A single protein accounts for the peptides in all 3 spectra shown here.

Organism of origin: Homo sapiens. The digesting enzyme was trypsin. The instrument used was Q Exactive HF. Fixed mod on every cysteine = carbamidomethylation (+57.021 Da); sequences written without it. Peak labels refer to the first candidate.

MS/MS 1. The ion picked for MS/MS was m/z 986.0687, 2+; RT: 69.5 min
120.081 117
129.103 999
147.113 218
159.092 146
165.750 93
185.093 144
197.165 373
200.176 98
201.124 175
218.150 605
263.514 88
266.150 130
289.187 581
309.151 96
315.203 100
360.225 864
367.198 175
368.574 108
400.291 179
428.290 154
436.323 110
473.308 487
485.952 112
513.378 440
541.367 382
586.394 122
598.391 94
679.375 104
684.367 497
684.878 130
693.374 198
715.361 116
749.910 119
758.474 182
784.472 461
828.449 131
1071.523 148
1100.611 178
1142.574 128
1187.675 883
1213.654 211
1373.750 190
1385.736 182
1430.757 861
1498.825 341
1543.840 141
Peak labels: 147.11 y1 +K, 218.15 y2 +A, 289.19 y3 +A, 360.23 y4 +A, 473.31 y5 +I, 586.39 y6 +L, 758.47 y8 +TA, 1100.61 y12, 1187.68 y13 +S, 1373.75 y14 +W, 1430.76 y15 +G, 1543.84 y16 +L, 315.20 b3 +KVS, 428.29 b4 +L, 541.37 b5 +L, 598.39 b6 +G, 784.47 b7 +W, 1213.65 b12, 1385.74 b14 +TA, 693.37 b14 2+, 1498.83 b15 +L, 749.91 b15 2+, 129.10 y1-H2O, 201.12 y2-NH3, 684.37 b14-H2O 2+, 200.18 a2, 400.29 a4, 513.38 a5, 159.09 imm. W
Possible sequences:
* KVSLLGWSDGGITALIAAAK: 0.99

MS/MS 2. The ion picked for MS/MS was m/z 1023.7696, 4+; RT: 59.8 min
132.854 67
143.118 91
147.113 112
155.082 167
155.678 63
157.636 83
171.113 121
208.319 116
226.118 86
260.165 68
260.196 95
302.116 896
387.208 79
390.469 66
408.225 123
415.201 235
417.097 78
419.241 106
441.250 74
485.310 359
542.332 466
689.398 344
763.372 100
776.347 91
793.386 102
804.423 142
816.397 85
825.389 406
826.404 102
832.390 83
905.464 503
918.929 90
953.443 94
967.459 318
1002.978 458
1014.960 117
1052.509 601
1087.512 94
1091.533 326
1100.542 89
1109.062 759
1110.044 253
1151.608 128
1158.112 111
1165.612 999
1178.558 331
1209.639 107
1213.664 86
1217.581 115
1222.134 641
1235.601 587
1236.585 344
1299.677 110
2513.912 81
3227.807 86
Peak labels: 147.11 y1 +K, 260.20 y2 +L, 485.31 y4 +PQ, 542.33 y5 +G, 689.40 y6 +F, 804.42 y7 +D, 905.46 y8 +T, 1091.53 y10 +GE, 1178.56 y11 +S, 1235.60 y12 +G, 825.39 y16 2+, 171.11 b2 +VA, 441.25 b5 +VNG, 1209.64 b11, 967.46 b18 2+, 1002.98 b19 2+ +A, 1052.51 b20 2+ +V, 1109.06 b21 2+ +L, 1165.61 b22 2+ +L, 1222.13 b23 2+ +L, 1217.58 y12-H2O, 816.40 y16-H2O 2+, 1100.54 b21-NH3 2+, 143.12 a2, 155.08 internal PG, 226.12 internal PQ, 302.12 internal PGM(+15.99), 415.20 internal LPGM(+15.99)
Possible sequences:
* VAVNGVQLHYQQTGEGDHAVLLLPGM(+15.99)LGSGETDFGPQLK: 0.98

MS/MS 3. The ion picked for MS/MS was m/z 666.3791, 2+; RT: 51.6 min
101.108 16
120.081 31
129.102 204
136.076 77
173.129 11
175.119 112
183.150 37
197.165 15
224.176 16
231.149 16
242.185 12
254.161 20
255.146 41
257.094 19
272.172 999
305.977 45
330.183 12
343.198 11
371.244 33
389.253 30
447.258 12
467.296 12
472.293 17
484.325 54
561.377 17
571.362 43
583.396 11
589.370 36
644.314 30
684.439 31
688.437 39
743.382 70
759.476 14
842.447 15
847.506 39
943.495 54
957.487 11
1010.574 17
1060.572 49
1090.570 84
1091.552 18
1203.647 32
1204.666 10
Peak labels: 175.12 y1 +R, 272.17 y2 +P, 644.31 y5 +AWD, 743.38 y6 +V, 842.45 y7 +V, 943.50 y8 +T, 1090.57 y9 +F, 1203.65 y10 +L, 242.19 b2 +KL, 389.25 b3 +F, 589.37 b5 +TV, 688.44 b6 +V, 759.48 b7 +A, 1060.57 b9 +WD, 254.16 y2-H2O, 255.15 y2-NH3, 224.18 b2-H2O, 371.24 b3-H2O, 472.29 b4-H2O, 571.36 b5-H2O, 101.11 a1, 561.38 a5, 447.26 internal FTVV, 120.08 imm. F
Possible sequences:
* KLFTVVAWDPR: 0.99

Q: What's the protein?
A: Serine hydrolase BPHL (BPHL, Q86WA6).

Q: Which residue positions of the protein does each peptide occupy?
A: VAVNGVQLHYQQTGEGDHAVLLLPGMLGSGETDFGPQLK (44-82), KLFTVVAWDPR (87-97), KVSLLGWSDGGITALIAAAK (132-151).

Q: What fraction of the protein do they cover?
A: A total of 70 of 291 residues (24%).